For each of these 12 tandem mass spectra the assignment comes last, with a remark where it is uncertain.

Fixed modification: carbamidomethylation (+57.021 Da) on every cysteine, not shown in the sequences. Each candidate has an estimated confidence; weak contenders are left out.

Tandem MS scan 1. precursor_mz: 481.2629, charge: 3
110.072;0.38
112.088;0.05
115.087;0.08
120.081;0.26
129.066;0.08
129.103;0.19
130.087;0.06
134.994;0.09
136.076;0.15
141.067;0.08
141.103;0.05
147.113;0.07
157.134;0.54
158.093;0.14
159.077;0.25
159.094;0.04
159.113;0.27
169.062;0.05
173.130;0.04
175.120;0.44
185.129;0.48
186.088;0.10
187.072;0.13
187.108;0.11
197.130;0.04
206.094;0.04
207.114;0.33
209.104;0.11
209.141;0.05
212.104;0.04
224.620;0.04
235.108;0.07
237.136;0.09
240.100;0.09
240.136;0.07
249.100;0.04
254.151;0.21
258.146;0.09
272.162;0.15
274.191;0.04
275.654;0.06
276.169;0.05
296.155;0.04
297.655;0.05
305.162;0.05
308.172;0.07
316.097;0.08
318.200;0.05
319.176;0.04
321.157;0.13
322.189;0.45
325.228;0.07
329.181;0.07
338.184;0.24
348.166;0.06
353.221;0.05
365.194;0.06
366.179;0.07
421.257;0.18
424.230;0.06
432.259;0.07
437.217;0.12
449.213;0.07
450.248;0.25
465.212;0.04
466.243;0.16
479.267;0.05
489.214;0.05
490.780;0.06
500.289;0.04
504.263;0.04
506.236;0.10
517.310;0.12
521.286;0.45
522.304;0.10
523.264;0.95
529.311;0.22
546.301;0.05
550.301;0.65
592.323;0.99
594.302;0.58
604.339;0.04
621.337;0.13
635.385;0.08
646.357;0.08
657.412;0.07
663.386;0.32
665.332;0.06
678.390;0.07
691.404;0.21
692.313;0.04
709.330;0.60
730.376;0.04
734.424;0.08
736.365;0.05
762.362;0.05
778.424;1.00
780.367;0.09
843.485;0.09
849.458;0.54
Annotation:
175.120 → y1+ +R
432.259 → y4+ +SLG
529.311 → y5+ +P
657.412 → y6+ +K
843.485 → y7+ +W
490.780 → y8++ +H
604.339 → y10++ +VQ
235.108 → b2+ +SF
158.093 → y1-NH3+
546.301 → y9-NH3++
207.114 → a2+
110.072 → imm. H
112.088 → imm. R-NH3
120.081 → imm. F
159.094 → imm. W
ID: SFVQHWKPSLGR 90%
Molecular formula: C67H100N20O16
Calculated mass: 1440.7626 Da
Observed mass: 1440.767 Da

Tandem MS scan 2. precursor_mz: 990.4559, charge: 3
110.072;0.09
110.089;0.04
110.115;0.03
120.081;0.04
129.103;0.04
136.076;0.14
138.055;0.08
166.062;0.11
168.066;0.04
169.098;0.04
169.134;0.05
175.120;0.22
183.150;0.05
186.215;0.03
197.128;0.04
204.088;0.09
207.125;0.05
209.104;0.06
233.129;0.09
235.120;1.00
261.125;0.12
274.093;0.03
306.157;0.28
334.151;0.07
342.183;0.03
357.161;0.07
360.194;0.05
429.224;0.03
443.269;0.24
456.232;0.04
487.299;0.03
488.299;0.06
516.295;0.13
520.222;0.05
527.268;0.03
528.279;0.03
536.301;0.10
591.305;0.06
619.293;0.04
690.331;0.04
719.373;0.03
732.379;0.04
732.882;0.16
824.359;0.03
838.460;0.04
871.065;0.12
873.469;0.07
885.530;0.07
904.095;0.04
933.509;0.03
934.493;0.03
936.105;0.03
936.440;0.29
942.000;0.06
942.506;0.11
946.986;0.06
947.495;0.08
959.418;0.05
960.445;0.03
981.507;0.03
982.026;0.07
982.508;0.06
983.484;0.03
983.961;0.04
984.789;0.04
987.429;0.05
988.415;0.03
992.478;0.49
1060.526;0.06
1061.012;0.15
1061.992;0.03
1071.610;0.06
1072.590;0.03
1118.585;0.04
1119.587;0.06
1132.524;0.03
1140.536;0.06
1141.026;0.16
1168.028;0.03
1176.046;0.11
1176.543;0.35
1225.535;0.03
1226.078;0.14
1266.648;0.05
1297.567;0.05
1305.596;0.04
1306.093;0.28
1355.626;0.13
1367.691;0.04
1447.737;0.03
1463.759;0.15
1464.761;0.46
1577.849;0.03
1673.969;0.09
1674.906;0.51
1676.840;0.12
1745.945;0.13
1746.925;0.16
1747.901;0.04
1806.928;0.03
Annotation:
175.120 → y1+ +R
487.299 → y4+ +QAL
885.530 → y7+ +LRE
443.269 → y7++
536.301 → y9++ +AD
1140.536 → y18++
1176.046 → y19++ +A
1305.596 → y21++ +CV
936.105 → y23+++ +PV
261.125 → b2+ +YP
360.194 → b3+ +V
520.222 → b4+ +C
619.293 → b5+ +V
690.331 → b6+ +A
987.429 → b8+ +CH
342.183 → b3-H2O+
1297.567 → b21-NH3++
233.129 → a2+
984.789 → prec-NH3+++
110.072 → imm. H
120.081 → imm. F
136.076 → imm. Y
ID: YPVCVACHPCFQTYDADLREQALR 90%
Molecular formula: C128H193N37O39S3
Calculated mass: 2968.3419 Da
Observed mass: 2968.346 Da

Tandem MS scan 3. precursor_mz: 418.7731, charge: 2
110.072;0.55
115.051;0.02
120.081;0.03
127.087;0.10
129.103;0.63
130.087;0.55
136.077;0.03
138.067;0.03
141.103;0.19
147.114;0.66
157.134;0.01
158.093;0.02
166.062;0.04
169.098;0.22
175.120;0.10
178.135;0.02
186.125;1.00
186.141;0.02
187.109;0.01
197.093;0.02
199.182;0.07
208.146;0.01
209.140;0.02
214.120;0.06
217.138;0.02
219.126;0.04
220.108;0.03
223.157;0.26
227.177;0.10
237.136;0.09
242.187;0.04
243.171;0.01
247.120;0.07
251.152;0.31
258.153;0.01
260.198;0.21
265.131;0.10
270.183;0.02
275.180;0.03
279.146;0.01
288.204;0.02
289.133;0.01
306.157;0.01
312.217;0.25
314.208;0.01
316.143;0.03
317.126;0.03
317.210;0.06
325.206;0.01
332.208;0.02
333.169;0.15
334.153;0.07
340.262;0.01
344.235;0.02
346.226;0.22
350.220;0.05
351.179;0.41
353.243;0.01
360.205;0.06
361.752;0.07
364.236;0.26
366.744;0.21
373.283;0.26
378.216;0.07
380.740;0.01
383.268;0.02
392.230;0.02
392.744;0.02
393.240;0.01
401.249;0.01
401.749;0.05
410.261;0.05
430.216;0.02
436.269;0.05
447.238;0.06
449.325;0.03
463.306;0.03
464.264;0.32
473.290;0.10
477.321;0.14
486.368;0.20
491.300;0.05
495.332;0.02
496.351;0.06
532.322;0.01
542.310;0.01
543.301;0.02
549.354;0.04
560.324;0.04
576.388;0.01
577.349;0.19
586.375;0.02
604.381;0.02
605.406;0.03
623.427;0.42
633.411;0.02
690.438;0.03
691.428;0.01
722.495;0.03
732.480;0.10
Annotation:
147.114 → y1+ +K
260.198 → y2+ +L
373.283 → y3+ +L
486.368 → y4+ +I
623.427 → y5+ +H
312.217 → y5++
722.495 → y6+ +V
361.752 → y6++
214.120 → b2+ +NV
351.179 → b3+ +H
464.264 → b4+ +I
577.349 → b5+ +L
690.438 → b6+ +L
129.103 → y1-H2O+
130.087 → y1-NH3+
242.187 → y2-H2O+
243.171 → y2-NH3+
197.093 → b2-NH3+
333.169 → b3-H2O+
334.153 → b3-NH3+
447.238 → b4-NH3+
560.324 → b5-NH3+
186.125 → a2+
436.269 → a4+
549.354 → a5+
410.261 → prec-NH3++
199.182 → internal IL-CO
209.140 → internal VH-CO
223.157 → internal HI-CO
227.177 → internal IL
237.136 → internal VH
251.152 → internal HI
340.262 → internal ILL
350.220 → internal VHI
364.236 → internal HIL
463.306 → internal VHIL
477.321 → internal HILL
110.072 → imm. H
ID: NVHILLK 99%
Molecular formula: C39H69N11O9
Calculated mass: 835.5280 Da
Observed mass: 835.532 Da

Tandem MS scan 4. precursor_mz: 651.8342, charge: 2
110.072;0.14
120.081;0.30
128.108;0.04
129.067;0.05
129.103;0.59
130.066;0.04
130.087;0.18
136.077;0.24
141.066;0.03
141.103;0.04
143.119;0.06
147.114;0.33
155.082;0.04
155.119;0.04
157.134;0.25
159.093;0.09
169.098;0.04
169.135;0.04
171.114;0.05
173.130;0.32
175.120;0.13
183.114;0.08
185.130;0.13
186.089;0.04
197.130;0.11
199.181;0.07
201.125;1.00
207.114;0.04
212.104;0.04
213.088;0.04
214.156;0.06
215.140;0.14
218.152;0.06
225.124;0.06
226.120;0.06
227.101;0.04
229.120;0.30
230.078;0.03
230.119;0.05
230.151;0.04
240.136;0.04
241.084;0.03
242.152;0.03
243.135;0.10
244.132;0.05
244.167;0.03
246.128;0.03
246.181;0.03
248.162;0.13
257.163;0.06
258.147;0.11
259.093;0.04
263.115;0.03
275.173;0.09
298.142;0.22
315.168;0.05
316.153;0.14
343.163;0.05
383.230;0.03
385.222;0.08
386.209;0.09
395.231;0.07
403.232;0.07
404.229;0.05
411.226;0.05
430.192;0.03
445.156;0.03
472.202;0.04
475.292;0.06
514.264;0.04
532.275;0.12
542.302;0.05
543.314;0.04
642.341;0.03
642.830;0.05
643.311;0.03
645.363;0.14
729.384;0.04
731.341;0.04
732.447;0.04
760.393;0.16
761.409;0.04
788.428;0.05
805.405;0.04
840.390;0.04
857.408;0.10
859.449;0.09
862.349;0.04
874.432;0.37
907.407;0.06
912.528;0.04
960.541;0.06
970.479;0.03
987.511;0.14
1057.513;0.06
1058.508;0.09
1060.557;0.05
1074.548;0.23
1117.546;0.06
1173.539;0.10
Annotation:
147.114 → y1+ +K
275.173 → y2+ +Q
403.232 → y3+ +Q
532.275 → y4+ +E
645.363 → y5+ +L
760.393 → y6+ +D
874.432 → y7+ +N
987.511 → y8+ +L
1074.548 → y9+ +S
229.120 → b2+ +DL
316.153 → b3+ +S
129.103 → y1-H2O+
130.087 → y1-NH3+
257.163 → y2-H2O+
258.147 → y2-NH3+
385.222 → y3-H2O+
386.209 → y3-NH3+
514.264 → y4-H2O+
857.408 → y7-NH3+
1057.513 → y9-NH3+
298.142 → b3-H2O+
411.226 → b4-H2O+
201.125 → a2+
642.830 → prec-H2O++
215.140 → internal LE-CO
225.124 → internal LE-H2O
230.078 → internal ND
243.135 → internal LE
315.168 → internal SLN
343.163 → internal LND
430.192 → internal SLND
ID: DLSLNDLEQQK 99%
Molecular formula: C54H91N15O22
Calculated mass: 1301.6463 Da
Observed mass: 1301.654 Da

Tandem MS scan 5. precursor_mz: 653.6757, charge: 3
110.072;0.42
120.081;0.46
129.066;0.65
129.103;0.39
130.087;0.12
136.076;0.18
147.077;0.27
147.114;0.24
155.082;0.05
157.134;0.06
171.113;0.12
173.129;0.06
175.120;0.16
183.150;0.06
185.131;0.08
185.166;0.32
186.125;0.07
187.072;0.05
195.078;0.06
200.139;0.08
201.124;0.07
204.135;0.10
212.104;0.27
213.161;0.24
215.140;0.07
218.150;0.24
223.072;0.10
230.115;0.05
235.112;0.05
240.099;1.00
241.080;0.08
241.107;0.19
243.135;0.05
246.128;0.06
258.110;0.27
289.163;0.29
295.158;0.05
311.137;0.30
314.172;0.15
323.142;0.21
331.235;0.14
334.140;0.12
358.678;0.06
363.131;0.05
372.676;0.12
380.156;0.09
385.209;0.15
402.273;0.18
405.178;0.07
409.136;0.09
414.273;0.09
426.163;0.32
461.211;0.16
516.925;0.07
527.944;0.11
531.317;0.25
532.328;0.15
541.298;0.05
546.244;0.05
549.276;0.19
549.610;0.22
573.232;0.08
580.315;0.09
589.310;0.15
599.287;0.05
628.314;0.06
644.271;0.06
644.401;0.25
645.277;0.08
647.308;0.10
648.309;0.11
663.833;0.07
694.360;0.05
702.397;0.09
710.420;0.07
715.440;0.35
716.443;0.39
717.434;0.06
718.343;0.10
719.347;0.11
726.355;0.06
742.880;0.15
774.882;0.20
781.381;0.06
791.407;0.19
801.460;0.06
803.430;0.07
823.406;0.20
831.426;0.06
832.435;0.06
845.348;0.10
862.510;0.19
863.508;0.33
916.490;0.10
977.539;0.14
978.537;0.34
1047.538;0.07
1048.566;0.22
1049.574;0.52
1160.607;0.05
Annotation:
175.120 → y1+ +R
289.163 → y2+ +N
461.211 → y4+ +GD
589.310 → y5+ +K
295.158 → y5++
702.397 → y6+ +L
801.460 → y7+ +V
916.490 → y8+ +D
1047.538 → y9+ +M
726.355 → y13++
774.882 → y14++ +P
823.406 → y15++ +P
549.276 → y15+++
213.161 → b2+ +VL
742.880 → y14-CH4SO++
791.407 → y15-CH4SO++
694.360 → b7-H2O+
185.166 → a2+
549.610 → y15+++ iso1
ID: VLTPPM[+15.9949]GTVMDVLKGDNR 75% / VLTPPMGTVM[+15.9949]DVLKGDNR 15%
Positional isomers that this scan does not fully resolve.
Observed mass: 1958.005 Da

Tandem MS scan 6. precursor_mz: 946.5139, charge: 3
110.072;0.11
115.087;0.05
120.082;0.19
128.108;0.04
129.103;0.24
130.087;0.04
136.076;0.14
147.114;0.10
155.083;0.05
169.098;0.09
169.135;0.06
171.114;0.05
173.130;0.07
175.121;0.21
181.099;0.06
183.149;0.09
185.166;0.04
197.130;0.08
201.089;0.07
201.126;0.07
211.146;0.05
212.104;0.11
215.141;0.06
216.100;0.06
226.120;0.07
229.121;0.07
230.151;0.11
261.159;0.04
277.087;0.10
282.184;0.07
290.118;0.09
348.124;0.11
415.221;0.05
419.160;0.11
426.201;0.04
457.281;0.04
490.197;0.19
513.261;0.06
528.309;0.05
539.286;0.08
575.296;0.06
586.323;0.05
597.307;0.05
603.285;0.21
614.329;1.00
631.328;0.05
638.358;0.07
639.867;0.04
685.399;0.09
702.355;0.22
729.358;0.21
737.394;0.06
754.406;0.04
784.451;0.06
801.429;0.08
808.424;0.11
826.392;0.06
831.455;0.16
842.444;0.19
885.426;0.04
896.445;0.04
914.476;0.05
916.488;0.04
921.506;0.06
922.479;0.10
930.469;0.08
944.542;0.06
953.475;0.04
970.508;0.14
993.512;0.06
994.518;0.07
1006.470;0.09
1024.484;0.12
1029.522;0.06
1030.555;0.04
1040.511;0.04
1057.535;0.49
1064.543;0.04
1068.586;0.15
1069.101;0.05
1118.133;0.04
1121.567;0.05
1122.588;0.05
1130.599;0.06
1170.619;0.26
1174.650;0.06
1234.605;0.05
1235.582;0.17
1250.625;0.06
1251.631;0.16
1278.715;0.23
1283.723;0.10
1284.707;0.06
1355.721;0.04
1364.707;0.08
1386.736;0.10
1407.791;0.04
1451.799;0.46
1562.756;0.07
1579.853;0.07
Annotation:
175.121 → y1+ +R
614.329 → y5+
729.358 → y6+ +D
842.444 → y7+ +L
970.508 → y8+ +Q
1057.535 → y9+ +S
1170.619 → y10+ +I
1283.723 → y11+ +I
1451.799 → y13+ +PA
1579.853 → y14+ +Q
1068.586 → y19++
1118.133 → y20++ +V
290.118 → b3+ +AAM[+15.9949]
419.160 → b4+ +E
490.197 → b5+ +A
603.285 → b6+ +L
702.355 → b7+ +V
801.429 → b8+ +V
930.469 → b9+ +E
1029.522 → b10+ +V
1130.599 → b11+ +T
1386.736 → b13+ +KQ
597.307 → y5-NH3+
953.475 → y8-NH3+
1040.511 → y9-NH3+
226.120 → b3-CH4SO+
426.201 → b5-CH4SO+
539.286 → b6-CH4SO+
638.358 → b7-CH4SO+
115.087 → a2+
169.098 → internal PA
169.135 → internal PV-CO
173.130 → internal VT-CO
197.130 → internal PV
201.089 → internal EA
201.126 → internal VT
216.100 → internal SQ
229.121 → internal VE
230.151 → internal TK
277.087 → internal M[+15.9949]E
282.184 → internal PAI
348.124 → internal AM[+15.9949]E
457.281 → internal VTKQ
ID: AAM[+15.9949]EALVVEVTKQPAIISQLDPVNER 99%
Molecular formula: C123H209N33O41S
Calculated mass: 2836.5004 Da
Observed mass: 2836.520 Da

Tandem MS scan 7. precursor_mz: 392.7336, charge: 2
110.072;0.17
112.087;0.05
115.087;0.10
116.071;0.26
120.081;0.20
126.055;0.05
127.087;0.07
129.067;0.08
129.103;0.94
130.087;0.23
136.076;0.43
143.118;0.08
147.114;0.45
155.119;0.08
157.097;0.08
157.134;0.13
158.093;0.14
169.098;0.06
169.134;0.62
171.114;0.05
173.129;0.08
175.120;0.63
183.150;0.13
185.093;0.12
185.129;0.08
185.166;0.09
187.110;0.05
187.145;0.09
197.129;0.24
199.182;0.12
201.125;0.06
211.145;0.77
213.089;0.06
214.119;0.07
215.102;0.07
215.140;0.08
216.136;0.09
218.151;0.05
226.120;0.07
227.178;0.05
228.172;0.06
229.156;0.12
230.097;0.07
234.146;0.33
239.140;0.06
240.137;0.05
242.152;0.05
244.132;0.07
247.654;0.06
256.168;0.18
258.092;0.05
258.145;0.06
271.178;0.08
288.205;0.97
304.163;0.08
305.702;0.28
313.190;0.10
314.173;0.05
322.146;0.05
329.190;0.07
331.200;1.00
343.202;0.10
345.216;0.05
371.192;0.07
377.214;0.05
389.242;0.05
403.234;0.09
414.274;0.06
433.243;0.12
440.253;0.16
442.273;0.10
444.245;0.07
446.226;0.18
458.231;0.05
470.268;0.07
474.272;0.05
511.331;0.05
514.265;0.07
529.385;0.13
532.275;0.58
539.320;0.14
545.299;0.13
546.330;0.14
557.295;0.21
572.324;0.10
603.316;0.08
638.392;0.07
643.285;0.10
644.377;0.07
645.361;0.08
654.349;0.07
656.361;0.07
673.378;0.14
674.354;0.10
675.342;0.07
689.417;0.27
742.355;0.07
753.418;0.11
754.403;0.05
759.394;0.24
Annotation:
147.114 → y1+ +K
470.268 → y4+ +EPP
656.361 → y6+ +SV
216.136 → b2+ +KS
444.245 → b4+ +VE
129.103 → y1-H2O+
130.087 → y1-NH3+
ID: KSVEPPK 75% / other 25%
Observed mass: 783.453 Da

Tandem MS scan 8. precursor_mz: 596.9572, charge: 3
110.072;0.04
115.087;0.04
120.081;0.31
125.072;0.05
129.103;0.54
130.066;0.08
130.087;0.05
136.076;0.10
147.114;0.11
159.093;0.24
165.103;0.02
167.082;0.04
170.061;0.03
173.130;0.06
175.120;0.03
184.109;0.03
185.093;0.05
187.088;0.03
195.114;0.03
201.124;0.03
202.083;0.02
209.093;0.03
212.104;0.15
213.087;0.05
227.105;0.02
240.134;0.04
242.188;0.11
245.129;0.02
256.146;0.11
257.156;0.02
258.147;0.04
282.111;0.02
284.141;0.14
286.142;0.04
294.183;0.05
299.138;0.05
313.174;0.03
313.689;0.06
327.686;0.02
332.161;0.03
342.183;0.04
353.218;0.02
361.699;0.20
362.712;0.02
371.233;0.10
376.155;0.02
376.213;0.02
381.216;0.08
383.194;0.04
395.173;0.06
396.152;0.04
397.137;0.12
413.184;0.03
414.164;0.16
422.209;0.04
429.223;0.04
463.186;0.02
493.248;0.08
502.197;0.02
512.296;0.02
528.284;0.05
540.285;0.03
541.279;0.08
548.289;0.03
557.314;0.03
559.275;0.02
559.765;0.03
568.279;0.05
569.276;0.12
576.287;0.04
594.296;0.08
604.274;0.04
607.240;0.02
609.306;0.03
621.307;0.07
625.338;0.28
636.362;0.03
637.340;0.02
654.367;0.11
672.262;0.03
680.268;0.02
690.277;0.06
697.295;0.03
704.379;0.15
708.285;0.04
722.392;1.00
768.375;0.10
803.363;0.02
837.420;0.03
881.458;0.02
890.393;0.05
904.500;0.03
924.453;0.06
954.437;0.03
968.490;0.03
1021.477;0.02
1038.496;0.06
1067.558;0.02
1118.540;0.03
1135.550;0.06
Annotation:
147.114 → y1+ +K
422.209 → y3+ +M[+15.9949]Q
493.248 → y4+ +A
621.307 → y5+ +Q
768.375 → y6+ +F
881.458 → y7+ +L
968.490 → y8+ +S
837.420 → y15++
213.087 → b2+ +DP
376.155 → b3+ +Y
463.186 → b4+ +S
607.240 → b6+ +GS
708.285 → b7+ +T
1021.477 → b10+ +ISL
129.103 → y1-H2O+
130.087 → y1-NH3+
258.147 → y2-NH3+
604.274 → y5-NH3+
704.379 → y6-CH4SO+
502.197 → b5-H2O+
690.277 → b7-H2O+
803.363 → b8-H2O+
890.393 → b9-H2O+
185.093 → a2+
120.081 → imm. F
136.076 → imm. Y
ID: DPYSGSTISLFQAM[+15.9949]QK 99%
Molecular formula: C78H121N19O27S
Calculated mass: 1787.8400 Da
Observed mass: 1787.850 Da

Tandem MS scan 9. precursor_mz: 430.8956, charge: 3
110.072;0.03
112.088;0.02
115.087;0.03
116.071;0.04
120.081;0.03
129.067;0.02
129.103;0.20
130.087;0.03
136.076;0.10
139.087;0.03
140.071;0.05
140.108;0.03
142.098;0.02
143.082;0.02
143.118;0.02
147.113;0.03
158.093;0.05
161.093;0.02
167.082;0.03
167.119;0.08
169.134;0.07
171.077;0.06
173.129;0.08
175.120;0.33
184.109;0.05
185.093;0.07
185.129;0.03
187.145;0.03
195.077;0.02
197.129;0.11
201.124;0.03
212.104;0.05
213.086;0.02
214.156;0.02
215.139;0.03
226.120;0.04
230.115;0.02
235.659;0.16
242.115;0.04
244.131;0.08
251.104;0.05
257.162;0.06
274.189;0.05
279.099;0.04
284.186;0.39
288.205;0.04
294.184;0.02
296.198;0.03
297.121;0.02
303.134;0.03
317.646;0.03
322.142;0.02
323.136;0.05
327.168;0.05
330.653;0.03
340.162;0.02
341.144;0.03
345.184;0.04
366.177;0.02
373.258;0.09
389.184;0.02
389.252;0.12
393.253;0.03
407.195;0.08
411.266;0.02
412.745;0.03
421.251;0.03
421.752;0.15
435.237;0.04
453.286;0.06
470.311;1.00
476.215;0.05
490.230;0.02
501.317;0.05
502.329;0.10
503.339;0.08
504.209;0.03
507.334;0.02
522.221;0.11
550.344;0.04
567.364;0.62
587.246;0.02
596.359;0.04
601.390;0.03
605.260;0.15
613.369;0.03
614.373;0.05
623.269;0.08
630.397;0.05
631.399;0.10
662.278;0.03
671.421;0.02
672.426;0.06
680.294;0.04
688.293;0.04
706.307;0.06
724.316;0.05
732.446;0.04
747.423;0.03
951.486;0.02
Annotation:
175.120 → y1+ +R
274.189 → y2+ +V
373.258 → y3+ +V
470.311 → y4+ +P
235.659 → y4++
567.364 → y5+ +P
284.186 → y5++
244.131 → b2+ +KD
407.195 → b3+ +Y
522.221 → b4+ +D
623.269 → b5+ +T
724.316 → b6+ +T
158.093 → y1-NH3+
257.162 → y2-NH3+
453.286 → y4-NH3+
226.120 → b2-H2O+
389.184 → b3-H2O+
504.209 → b4-H2O+
605.260 → b5-H2O+
303.134 → b5-H2O++
706.307 → b6-H2O+
169.134 → internal PV-CO
197.129 → internal PV
251.104 → internal DY-CO
279.099 → internal DY
294.184 → internal PPV
296.198 → internal PVV
393.253 → internal PPVV
112.088 → imm. R-NH3
136.076 → imm. Y
ID: KDYDTTPPVVR 99%
Molecular formula: C57H91N15O19
Calculated mass: 1289.6616 Da
Observed mass: 1289.665 Da

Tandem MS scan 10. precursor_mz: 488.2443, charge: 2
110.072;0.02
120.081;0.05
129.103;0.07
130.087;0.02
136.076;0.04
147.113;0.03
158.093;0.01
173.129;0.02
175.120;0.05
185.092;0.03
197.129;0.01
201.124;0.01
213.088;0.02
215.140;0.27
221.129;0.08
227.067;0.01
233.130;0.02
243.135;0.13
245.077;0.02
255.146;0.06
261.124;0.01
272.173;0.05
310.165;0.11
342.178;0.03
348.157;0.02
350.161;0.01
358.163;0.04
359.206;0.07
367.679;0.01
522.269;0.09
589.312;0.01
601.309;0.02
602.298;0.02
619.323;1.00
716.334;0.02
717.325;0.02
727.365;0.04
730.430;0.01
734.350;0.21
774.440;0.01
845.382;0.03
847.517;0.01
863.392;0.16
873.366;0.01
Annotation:
147.113 → y1+ +K
727.365 → y7+
129.103 → y1-H2O+
130.087 → y1-NH3+
221.129 → a2+
120.081 → imm. F
ID: TFGTFSSTK 90%
Molecular formula: C44H66N10O15
Calculated mass: 974.4709 Da
Observed mass: 974.474 Da

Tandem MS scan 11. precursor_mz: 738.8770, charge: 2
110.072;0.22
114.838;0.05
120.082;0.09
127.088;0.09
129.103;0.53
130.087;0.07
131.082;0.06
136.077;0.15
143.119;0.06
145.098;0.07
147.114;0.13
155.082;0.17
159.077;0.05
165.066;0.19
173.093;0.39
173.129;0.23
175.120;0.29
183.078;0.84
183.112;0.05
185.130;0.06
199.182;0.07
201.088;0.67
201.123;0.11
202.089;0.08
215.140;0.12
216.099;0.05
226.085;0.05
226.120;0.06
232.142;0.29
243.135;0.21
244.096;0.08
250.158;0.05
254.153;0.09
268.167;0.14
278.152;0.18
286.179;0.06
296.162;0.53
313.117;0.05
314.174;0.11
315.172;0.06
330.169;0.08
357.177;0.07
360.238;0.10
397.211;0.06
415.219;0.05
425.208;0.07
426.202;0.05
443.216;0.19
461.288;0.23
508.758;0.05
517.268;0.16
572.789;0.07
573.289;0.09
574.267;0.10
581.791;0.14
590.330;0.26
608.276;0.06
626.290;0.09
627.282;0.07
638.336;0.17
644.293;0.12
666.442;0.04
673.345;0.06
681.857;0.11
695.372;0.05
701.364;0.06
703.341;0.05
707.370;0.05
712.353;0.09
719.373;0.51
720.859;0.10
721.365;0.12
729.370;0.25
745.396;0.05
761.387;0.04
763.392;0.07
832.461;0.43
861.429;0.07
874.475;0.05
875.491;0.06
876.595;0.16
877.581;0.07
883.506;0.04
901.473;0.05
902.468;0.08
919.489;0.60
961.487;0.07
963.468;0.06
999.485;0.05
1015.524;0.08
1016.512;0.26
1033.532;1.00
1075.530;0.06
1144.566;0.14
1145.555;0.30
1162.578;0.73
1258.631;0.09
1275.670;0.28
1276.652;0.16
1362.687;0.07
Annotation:
175.120 → y1+ +R
232.142 → y2+ +G
1033.532 → y10+
517.268 → y10++
1162.578 → y11+ +E
581.791 → y11++
315.172 → b4+
1015.524 → b11+
1144.566 → b12+ +E
572.789 → b12++
1016.512 → y10-NH3+
508.758 → y10-NH3++
1145.555 → y11-NH3+
573.289 → y11-NH3++
701.364 → y14-H2O++
426.202 → b5-H2O+
143.119 → a2+
357.177 → internal GELG
ID: GLSGELGTRSGETGR 75% / other 25%
Observed mass: 1475.739 Da

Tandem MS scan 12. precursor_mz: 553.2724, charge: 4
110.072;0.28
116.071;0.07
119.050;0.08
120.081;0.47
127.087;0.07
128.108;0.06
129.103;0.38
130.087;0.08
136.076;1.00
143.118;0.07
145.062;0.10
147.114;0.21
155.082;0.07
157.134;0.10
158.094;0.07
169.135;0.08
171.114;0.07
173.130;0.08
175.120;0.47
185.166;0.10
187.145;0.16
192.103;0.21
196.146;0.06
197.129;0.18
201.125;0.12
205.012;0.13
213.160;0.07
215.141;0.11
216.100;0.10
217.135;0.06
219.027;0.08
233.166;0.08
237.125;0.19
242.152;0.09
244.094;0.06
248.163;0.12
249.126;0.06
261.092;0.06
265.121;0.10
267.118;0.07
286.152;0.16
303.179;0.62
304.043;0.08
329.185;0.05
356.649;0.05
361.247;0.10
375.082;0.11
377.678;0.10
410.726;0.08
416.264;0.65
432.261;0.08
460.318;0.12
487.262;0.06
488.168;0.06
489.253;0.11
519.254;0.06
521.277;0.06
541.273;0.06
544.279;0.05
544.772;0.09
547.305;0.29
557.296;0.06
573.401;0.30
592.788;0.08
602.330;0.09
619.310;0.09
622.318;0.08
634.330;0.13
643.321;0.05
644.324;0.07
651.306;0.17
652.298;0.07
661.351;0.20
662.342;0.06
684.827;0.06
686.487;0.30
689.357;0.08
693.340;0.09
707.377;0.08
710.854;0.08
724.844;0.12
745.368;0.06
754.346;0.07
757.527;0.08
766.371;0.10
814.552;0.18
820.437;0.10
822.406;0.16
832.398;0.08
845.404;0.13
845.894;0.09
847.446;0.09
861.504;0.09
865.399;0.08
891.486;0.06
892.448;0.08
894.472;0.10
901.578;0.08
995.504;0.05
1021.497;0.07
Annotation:
175.120 → y1+ +R
303.179 → y2+ +Q
416.264 → y3+ +L
547.305 → y4+ +M
661.351 → y5+ +N
265.121 → b2+ +YT
651.306 → b11++
724.844 → b12++ +F
832.398 → b14++ +TN
158.094 → y1-NH3+
286.152 → y2-NH3+
644.324 → y5-NH3+
745.368 → y6-NH3+
892.448 → y7-NH3+
1021.497 → y8-NH3+
822.406 → y13-NH3++
766.371 → b13-H2O++
237.125 → a2+
127.087 → internal GP-CO
155.082 → internal GP
216.100 → internal TN
242.152 → internal LQ
249.126 → internal FT
110.072 → imm. H
120.081 → imm. F
136.076 → imm. Y
ID: YTGPMKPIHM[+15.9949]EFTNMLQR 50% / YTGPM[+15.9949]KPIHMEFTNMLQR 35%
Positional isomers that this scan does not fully resolve.
Observed mass: 2209.060 Da

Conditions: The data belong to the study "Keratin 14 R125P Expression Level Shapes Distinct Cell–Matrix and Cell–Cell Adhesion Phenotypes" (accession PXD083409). Organism(s): Homo sapiens. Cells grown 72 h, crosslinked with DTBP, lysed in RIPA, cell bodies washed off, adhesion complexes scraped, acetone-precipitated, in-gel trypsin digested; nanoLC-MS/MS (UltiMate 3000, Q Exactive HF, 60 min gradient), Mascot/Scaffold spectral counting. The protease used was trypsin. The measurements were made on Q Exactive HF.